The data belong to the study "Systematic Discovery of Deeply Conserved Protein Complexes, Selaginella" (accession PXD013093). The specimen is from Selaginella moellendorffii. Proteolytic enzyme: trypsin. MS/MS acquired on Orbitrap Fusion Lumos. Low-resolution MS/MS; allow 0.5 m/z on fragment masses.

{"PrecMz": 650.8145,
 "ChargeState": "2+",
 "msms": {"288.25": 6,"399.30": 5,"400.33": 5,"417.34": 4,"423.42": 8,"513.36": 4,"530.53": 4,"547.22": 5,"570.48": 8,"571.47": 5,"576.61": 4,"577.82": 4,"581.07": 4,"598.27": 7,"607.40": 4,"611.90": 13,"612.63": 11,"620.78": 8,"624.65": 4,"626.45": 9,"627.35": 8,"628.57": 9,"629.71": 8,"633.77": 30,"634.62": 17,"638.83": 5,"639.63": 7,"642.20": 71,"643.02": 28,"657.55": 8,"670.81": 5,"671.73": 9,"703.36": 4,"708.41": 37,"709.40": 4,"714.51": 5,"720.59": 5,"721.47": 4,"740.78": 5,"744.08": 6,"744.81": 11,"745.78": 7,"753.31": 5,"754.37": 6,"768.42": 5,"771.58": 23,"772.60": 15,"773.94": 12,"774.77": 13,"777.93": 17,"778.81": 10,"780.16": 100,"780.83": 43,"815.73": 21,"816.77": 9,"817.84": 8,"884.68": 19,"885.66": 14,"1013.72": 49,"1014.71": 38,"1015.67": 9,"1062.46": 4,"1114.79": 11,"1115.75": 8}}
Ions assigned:
  642.20 precursor-H2O++
  1013.72 y_8+
  1014.71 y_8+ isotope
  771.58 y_6+
  884.68 y_7+
  772.60 y_6+ isotope
  885.66 y_7+ isotope
  1114.79 y_9+
  626.45 b_5-H2O+
  570.48 y_4+
  1115.75 y_9+ isotope
  423.42 y_3+
  657.55 y_5+
  639.63 y_5-H2O+
  288.25 b_2+
  714.51 b_6-NH3+
  399.30 b_3-H2O+
  530.53 b_4+
  417.34 b_3+
Match: WTELNSFFEK
Certainty: 0.99
Also possible: n/a
Mass error: +0.7 ppm | Matched intensity: 36% | Protein: Beta-glucuronidase C-terminal domain-containing protein (SELMODRAFT_105931, D8S0W9) | Protein positions: 112-121 | Species: Selaginella moellendorffii | Observed mass: 1299.614 Da | Order not fixed by the main ion series: F8-K10